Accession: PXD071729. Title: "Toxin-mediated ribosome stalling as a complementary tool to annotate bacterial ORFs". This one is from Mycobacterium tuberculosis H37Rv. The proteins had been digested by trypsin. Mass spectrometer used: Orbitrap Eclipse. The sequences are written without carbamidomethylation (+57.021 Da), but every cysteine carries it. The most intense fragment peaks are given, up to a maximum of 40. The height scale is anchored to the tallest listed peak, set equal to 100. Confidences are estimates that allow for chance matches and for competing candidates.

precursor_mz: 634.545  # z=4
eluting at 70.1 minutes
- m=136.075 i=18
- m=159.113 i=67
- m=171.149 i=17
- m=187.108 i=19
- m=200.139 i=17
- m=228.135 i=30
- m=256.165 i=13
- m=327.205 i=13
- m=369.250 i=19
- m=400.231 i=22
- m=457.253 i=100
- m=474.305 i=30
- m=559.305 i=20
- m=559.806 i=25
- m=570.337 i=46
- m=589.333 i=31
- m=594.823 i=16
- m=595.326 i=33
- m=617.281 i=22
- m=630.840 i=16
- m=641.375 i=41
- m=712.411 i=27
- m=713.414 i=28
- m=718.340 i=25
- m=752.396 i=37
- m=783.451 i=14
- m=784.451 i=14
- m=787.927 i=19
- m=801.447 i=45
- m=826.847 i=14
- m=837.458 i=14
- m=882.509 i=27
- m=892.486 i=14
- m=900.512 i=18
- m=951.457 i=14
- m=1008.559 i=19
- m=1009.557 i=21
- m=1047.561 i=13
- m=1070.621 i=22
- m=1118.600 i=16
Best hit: SVAETM(ox)GNYHPHGDASIYDSLVR (60%)
Assigned peaks:
136.075  imm Y
159.113  a2
187.108  b2
474.305  y4
589.333  y5
752.396  y6
826.847  b16-H2O²⁺
Probable second peptide in the scan: VVGIVPNSTALAK, charge 2, m/z 634.88; its peaks: b3 256.165, b4 369.250, y8 801.447, y9 900.512, y11 1070.621